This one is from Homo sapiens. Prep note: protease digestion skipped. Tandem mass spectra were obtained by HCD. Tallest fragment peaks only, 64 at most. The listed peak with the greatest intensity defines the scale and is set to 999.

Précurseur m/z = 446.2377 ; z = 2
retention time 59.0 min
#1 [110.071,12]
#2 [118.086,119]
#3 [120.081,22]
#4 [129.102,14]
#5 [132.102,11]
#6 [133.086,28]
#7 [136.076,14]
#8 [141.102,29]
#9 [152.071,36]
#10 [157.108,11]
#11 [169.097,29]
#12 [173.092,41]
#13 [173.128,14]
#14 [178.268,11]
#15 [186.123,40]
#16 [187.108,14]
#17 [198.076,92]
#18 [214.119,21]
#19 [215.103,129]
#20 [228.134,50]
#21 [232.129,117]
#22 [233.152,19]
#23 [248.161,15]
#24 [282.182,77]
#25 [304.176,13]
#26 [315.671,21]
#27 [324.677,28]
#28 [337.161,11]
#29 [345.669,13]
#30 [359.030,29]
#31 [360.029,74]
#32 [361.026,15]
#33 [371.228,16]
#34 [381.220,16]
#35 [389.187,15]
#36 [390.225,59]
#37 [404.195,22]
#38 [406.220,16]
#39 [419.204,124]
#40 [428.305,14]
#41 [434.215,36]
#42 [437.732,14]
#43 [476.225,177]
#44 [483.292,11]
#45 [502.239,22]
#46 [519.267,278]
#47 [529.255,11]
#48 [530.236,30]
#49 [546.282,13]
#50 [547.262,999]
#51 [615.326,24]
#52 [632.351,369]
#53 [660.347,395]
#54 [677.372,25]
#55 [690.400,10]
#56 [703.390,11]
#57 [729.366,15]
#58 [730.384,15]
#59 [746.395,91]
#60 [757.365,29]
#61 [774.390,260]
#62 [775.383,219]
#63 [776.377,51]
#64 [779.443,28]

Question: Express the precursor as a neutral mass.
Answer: 890.461 Da [(m/z − 1.00728) × 2].

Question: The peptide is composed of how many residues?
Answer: 8 residues in total.

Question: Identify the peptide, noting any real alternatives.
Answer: RFDGALNV
Probability: 0.99

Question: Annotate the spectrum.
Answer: [(118.086, "y1"), (232.129, "y2"), (304.176, "b2"), (419.204, "b3"), (476.225, "b4"), (547.262, "b5"), (660.347, "b6"), (774.390, "b7"), (214.119, "y2-H2O"), (215.103, "y2-NH3"), (529.255, "b5-H2O"), (530.236, "b5-NH3"), (757.365, "b7-NH3"), (519.267, "a5"), (632.351, "a6"), (746.395, "a7"), (228.134, "internal LN"), (120.081, "immonium F")]

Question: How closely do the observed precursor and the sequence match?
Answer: The calculated m/z equals 446.2378; accordingly, the error equals -0.2 ppm.

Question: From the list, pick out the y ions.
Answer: y1 and y2.

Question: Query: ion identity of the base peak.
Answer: m/z 547.262 represents b5, namely the first 5 residues (RFDGA), charge 1+.

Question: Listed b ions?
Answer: b2, b3, b4, b5, b6 and b7.